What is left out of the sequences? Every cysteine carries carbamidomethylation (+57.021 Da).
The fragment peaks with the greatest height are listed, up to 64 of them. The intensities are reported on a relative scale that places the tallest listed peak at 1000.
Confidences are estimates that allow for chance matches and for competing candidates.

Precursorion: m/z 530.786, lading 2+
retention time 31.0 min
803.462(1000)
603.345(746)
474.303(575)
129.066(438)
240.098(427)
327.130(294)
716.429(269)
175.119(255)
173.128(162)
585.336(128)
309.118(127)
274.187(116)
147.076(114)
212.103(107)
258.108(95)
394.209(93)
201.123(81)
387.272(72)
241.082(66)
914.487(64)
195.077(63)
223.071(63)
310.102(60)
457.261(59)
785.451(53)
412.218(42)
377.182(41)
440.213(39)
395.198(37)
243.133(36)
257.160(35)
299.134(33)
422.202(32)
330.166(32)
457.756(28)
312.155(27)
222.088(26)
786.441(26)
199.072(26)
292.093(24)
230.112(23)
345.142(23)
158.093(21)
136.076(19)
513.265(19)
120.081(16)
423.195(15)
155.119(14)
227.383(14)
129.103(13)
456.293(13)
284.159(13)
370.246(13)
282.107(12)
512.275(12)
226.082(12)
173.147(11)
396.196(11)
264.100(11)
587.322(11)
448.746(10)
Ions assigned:
ion	m/z
y1 +R	175.119
y2 +V	274.187
y3 +L	387.272
y4 +S	474.303
y5 +E	603.345
y6 +L	716.429
y7 +S	803.462
b2 +EQ	258.108
b3 +S	345.142
y1-NH3	158.093
y2-NH3	257.160
y3-NH3	370.246
y4-H2O	456.293
y5-H2O	585.336
y7-H2O	785.451
y7-NH3	786.441
y8-NH3	914.487
y8-H2O++	457.261
b2-H2O	240.098
b2-NH3	241.082
b3-H2O	327.130
b4-H2O	440.213
a2	230.112
int. SL-CO	173.128
int. SL	201.123
int. LE	243.133
int. SLE-H2O	312.155
int. SLE	330.166
Assignment: EQSLESLVR (0.99)
Mods: none
Elemental formula: C44H77N13O17
Explained intensity: 75%
Bond coverage: 7 of 8
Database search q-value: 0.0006
Source protein: Diguanylate cyclase DgcP (dgcP, P76245)
Measured neutral mass: 1059.557 Da
Residues whose order the peaks leave open: E1-Q2

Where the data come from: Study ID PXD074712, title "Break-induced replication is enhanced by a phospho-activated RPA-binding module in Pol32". The study covers Escherichia coli and Saccharomyces cerevisiae. Sample details: material: recombinant Trx-Pol32 RBM (aa 248-264) fusion protein expressed in E. coli; treatment: in vitro kinase reaction with TAP-tagged Cdc7. The proteins underwent trypsin digestion. MS/MS on Orbitrap Exploris 480, fragmentation by HCD.